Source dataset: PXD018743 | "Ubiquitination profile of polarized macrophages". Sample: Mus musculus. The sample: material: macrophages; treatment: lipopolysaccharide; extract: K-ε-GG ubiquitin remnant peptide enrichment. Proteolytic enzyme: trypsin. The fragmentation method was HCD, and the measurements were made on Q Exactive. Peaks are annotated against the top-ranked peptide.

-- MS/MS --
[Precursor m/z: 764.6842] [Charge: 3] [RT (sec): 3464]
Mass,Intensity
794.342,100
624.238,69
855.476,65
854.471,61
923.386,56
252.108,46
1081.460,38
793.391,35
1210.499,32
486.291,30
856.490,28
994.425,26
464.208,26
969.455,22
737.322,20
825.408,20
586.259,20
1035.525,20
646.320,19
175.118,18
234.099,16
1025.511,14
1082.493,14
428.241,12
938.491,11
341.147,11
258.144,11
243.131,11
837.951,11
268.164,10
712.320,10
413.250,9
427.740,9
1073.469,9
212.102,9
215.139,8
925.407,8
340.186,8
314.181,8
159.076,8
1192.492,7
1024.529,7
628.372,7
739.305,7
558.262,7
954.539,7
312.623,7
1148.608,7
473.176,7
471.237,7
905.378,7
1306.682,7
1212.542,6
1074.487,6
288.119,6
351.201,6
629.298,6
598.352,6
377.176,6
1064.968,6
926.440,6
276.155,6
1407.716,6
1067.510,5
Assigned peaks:
mz,ion
794.342,y7
624.238,y5
923.386,y8
1081.460,y10
1210.499,y11
994.425,y9
464.208,y4
969.455,b8
737.322,y6
825.408,internal-PNEK(gg)EL
175.118,y1
341.147,internal-PNE
712.320,internal-PNEK(gg)E
1192.492,y11-H2O
312.623,y5 2+
905.378,y8-H2O
1074.487,y18 2+
288.119,internal-ESA
598.352,internal-K(gg)ELI
377.176,y3
Candidate peptides:
#1 GSPNEK(gg)ELIESAEGIC(cam)SSDR: 99%
Chemical formula: C91H150N28O39S
Monoisotopic mass: 2291.0336 Da
Share of listed intensity explained: 44%
Bond coverage: 12 of 19
From protein: E3 ubiquitin-protein ligase RNF213 (Rnf213, E9Q555)
Position in protein: 2864-2883
Taxon: Mus musculus
Residues the ladder does not order: G1-S2, P3-L8, S18-D19